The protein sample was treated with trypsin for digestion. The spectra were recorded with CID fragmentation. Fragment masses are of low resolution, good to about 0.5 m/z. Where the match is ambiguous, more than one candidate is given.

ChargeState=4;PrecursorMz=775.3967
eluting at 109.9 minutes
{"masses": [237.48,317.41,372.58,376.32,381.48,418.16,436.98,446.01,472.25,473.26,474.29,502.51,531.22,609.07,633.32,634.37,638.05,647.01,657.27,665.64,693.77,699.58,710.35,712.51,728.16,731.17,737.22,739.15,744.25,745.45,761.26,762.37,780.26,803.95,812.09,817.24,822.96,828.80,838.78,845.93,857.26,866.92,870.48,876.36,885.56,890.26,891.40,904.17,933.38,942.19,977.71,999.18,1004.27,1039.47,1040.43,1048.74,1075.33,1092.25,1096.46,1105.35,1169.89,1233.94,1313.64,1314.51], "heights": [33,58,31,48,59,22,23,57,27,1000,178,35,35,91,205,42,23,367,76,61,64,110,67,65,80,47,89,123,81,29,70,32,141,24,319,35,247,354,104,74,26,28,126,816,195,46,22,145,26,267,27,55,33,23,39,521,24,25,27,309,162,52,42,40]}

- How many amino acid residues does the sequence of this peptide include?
  It has 23 residues.

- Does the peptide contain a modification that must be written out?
  Yes. Present: a TMT 6/10/11-plex tag on the N-terminus, carbamidomethylation on C21 and a TMT 6/10/11-plex tag on K23.

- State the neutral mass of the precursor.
  3097.558 Da, calculated as (m/z − 1.00728) × 4.

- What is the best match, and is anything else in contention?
  [TMT6plex]-QEGIATSDNFMQAFLNVLEQC[Carbamidomethyl]PK[TMT6plex] (prob. 99%)

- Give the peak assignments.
  y1 = 376.32, y2 = 473.26, y2 M+1 = 474.29, y8 2+ = 609.07, y3 = 633.32, y3 M+1 = 634.37, b10 2+ = 647.01, b4 = 657.27, b5-H2O = 710.35, b11 2+ = 712.51, y10 2+ = 739.15, y4-NH3 = 744.25, y4 = 761.26, y4 M+1 = 762.37, b13 2+ = 812.09, y12 2+ = 838.78, b14-H2O 2+ = 876.36, b14 2+ = 885.56, y5 = 890.26, y5 M+1 = 891.40, y13 2+ = 904.17, b15 2+ = 942.19, y14 2+ = 977.71, b17-H2O 2+ = 1039.47, b17 2+ = 1048.74, y16 2+ = 1092.25, b18 2+ = 1105.35, b19 2+ = 1169.89, b21 2+ = 1313.64

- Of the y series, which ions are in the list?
  y1, y2, y3, y4, y5, y8, y10, y12, y13, y14 and y16.